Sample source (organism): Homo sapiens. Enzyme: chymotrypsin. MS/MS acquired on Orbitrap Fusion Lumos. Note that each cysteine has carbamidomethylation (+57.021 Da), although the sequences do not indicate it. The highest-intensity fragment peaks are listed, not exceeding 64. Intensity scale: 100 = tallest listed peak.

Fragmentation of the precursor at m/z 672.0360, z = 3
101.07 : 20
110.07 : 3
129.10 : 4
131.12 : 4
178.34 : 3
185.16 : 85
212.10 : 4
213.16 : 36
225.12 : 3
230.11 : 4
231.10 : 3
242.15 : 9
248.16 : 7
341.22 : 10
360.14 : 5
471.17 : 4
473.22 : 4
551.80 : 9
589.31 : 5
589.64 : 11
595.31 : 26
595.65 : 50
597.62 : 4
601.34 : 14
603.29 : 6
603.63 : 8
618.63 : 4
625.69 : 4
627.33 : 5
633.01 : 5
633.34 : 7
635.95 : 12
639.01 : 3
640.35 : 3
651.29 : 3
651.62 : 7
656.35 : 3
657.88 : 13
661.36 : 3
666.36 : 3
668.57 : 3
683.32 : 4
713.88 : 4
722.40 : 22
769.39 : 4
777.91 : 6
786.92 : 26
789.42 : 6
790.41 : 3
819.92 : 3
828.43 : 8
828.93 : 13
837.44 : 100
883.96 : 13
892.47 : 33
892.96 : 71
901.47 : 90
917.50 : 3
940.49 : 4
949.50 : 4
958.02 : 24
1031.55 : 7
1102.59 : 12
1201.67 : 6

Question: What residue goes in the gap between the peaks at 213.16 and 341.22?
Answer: The step is 128.06; glutamine (Q) has residue mass 128.06 and matches it.

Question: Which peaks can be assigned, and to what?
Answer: y2 +TK = 248.16; y5 +QRE = 661.36; y6 +Q = 789.42; y8 +NK = 1031.55; y9 +A = 1102.59; y9^2 = 551.80; y10 +V = 1201.67; y10^2 = 601.34; y11^2 +L = 657.88; y12^2 +E = 722.40; y13^2 +E = 786.92; y14^2 +T = 837.44; y15^2 +Q = 901.47; y16^2 +L = 958.02; y16^3 = 639.01; b2 +VL = 213.16; b3 +Q = 341.22; y1-18 = 129.10; y12-17^2 = 713.88; y13-18^2 = 777.91; y14-18^2 = 828.43; y14-17^2 = 828.93; y15-18^2 = 892.47; y15-17^2 = 892.96; y16-17^2 = 949.50; b6-17 = 683.32; a2 = 185.16; prec-17^3 = 666.36; int QT-18 = 212.10; int QT = 230.11; int TE = 231.10; int LQ = 242.15; int TEE = 360.14; int TEEL = 473.22; Q immonium = 101.07

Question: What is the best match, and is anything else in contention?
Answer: VLQTEELVANKQQRETK
Assignment confidence: very high